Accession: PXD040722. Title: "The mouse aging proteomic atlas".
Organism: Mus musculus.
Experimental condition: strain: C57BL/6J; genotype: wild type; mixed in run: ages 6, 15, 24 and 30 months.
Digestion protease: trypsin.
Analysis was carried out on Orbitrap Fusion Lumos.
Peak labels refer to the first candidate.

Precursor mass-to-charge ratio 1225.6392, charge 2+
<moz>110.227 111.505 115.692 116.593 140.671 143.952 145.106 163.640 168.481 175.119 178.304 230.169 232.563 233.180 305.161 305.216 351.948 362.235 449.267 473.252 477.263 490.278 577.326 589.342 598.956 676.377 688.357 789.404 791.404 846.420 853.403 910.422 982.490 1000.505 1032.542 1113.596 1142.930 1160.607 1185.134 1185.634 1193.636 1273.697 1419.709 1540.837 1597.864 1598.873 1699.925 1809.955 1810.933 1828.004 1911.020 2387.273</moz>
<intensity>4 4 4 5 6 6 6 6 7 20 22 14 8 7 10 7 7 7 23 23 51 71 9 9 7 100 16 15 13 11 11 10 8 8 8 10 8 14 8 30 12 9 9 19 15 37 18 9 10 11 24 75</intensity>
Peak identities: {"y_1+ +R": 175.119, "y_4+ +PAF": 490.278, "y_5+ +V": 589.342, "y_6+ +S": 676.377, "y_7+ +D": 791.404, "y_9+ +QL": 1032.542, "y_10+ +Q": 1160.607, "y_11+ +L": 1273.697, "y_14+ +PGL": 1540.837, "y_15+ +G": 1597.864, "b_1+ +(+304.21)-G": 362.235, "b_2+ +D": 477.263, "b_5+ +M(+15.99)QT": 853.403, "b_6+ +G": 910.422, "y_2-NH3+": 305.161, "y_4-NH3+": 473.252, "y_17-NH3+": 1809.955, "b_4-CH4SO+": 688.357, "b_5-CH4SO+": 789.404, "b_8-CH4SO+": 1000.505, "a_2+": 449.267, "precursor-CH4SO++": 1193.636, "cleaved tag": 305.216}
ID: (+304.21)-GDM(+15.99)QTGPGLLQQLDSVPAFR - confident, 99%
Precursor error: +1.7 ppm
Explained intensity: 56%
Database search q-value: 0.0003
Protein: Stabilin-1 (Stab1, Q8R4Y4)